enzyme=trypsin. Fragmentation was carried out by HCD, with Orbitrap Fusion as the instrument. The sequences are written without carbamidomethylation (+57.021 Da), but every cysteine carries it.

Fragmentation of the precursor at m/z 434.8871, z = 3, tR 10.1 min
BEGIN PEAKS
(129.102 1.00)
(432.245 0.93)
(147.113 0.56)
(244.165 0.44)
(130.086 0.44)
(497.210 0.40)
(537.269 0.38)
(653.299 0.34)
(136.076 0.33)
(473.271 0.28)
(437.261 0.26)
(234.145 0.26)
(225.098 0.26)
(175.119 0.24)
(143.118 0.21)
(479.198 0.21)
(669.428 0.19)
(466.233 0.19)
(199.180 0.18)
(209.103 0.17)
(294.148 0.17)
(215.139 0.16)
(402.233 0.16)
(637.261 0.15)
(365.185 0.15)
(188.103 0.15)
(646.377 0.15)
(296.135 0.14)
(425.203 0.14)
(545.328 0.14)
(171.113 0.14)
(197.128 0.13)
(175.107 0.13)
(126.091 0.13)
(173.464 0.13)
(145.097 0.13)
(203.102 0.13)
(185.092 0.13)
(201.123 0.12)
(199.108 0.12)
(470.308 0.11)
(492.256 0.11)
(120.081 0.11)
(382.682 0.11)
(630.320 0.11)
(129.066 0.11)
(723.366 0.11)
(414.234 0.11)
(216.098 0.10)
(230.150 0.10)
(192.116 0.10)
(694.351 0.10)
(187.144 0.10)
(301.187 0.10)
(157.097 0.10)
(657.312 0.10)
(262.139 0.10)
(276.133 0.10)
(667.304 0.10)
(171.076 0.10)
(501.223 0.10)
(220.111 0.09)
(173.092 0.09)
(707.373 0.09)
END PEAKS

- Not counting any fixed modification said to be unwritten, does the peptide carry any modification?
  Yes, namely oxidation on M12.

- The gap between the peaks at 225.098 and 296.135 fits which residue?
  The gap amounts to 71.037; the matching residue is alanine (A) at residue mass 71.037.

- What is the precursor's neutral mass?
  Computed: 1301.639 Da. Method: (m/z − 1.00728) × 3.

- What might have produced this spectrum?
  SHASNVGIATAM(ox)K (0.99)

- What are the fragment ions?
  [(129.102, "y1-H2O"), (147.113, "y1"), (130.086, "y1-NH3"), (497.210, "b5"), (537.269, "y5"), (653.299, "b7"), (473.271, "y5-CH4SO"), (225.098, "b2"), (479.198, "b5-H2O"), (466.233, "y4"), (294.148, "y2"), (402.233, "y4-CH4SO"), (365.185, "y3"), (296.135, "b3"), (230.150, "y2-CH4SO"), (301.187, "y3-CH4SO"), (707.373, "y7")]

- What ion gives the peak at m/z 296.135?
  The signal at m/z 296.135 is annotated b3: the first 3 residues (SHA), charge 1+.